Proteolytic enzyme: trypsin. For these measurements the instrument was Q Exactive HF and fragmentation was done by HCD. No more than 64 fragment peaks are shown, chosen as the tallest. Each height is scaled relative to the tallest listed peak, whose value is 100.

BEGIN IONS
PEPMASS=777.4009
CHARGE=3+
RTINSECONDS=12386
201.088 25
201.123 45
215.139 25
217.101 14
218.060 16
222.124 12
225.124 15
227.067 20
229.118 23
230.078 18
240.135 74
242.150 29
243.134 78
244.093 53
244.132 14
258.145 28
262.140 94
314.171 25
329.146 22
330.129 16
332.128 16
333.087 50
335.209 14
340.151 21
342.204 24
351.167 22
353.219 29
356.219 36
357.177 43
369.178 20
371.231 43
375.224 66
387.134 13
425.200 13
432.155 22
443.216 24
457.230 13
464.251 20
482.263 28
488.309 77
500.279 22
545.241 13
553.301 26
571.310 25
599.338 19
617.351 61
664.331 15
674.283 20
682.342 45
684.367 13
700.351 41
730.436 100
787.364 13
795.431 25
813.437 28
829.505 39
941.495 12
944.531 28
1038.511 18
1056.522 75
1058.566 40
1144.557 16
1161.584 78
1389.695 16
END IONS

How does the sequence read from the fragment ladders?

The neutral mass calculated from the precursor m/z 777.4009 and charge 3+ is 2329.181 Da.

y ions in order from the C-terminus, measured from water plus a proton (19.018):
y2 262.140: +243.122 = a gap consistent with D + K, or R + S
y3 375.224: +113.084 = L/I
y4 488.309: +113.085 = L/I
y5 617.351: +129.042 = E
y6 730.436: +113.085 = L/I
y7 829.505: +99.069 = V
y8 944.531: +115.026 = D
y9 1058.566: +114.035 = N
y10 1161.584: +103.018 = C
y12 1389.695: +228.111 = a gap consistent with D + L/I, or E + V, or M + P
Delta (MH+ - last y): 940.49 = an unread stretch

The b ions, taken from the N-terminus, build up from a proton (1.007):
b2 258.145: +257.138 = a gap consistent with E + K, or R + T
b3 371.231: +113.086 = L/I
b5 571.310: +200.079 = a gap consistent with A + E
b6 700.351: +129.041 = E
b7 813.437: +113.086 = L/I
b8 941.495: +128.058 = Q
b9 1056.522: +115.027 = D

b 1056.522 plus y 1161.584 differs from the neutral mass plus two protons by 113.09 = L/I

From these steps alone: [257.138 Da]L[200.079 Da]ELQDLCNDVLELL[243.122 Da]. L = Leu or Ile.

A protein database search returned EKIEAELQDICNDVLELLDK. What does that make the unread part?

257.138: EK, 257.138 by calculation
200.079: EA, 200.080 by calculation
243.122: DK, 243.122 by calculation
The whole peptide comes to 2329.172 Da, against 2329.181 measured.

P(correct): 0.99
Annotation:
ion	m/z
y(2)	262.140
y(3)	375.224
y(4)	488.309
y(5)	617.351
y(6)	730.436
y(7)	829.505
y(8)	944.531
y(9)	1058.566
y(10)	1161.584
y(12)	1389.695
b(2)	258.145
b(3)	371.231
b(5)	571.310
b(6)	700.351
b(7)	813.437
b(8)	941.495
b(9)	1056.522
y(2)-H2O	244.132
y(5)-H2O	599.338
y(8)-NH3++	464.251
y(10)-NH3	1144.557
b(2)-H2O	240.135
b(3)-H2O	353.219
b(4)-H2O	482.263
b(5)-H2O	553.301
b(6)-H2O	682.342
b(7)-H2O	795.431
b(9)-H2O	1038.511
int(EA)	201.088
int(DI-CO)	201.123
int(IE-CO)	215.139
int(IC)	217.101
int(CN)	218.060
int(IE-H2O)	225.124
int(DI)	229.118
int(ND)	230.078
int(LQ)	242.150
int(IE)	243.134
int(QD)	244.093
int(IEA)	314.171
int(NDV)	329.146
int(EAE)	330.129
int(DIC)	332.128
int(CND)	333.087
int(VLE)	342.204
int(LEL)	356.219
int(LQD)	357.177
int(CNDV)	432.155
int(IEAE)	443.216
int(DVLE)	457.230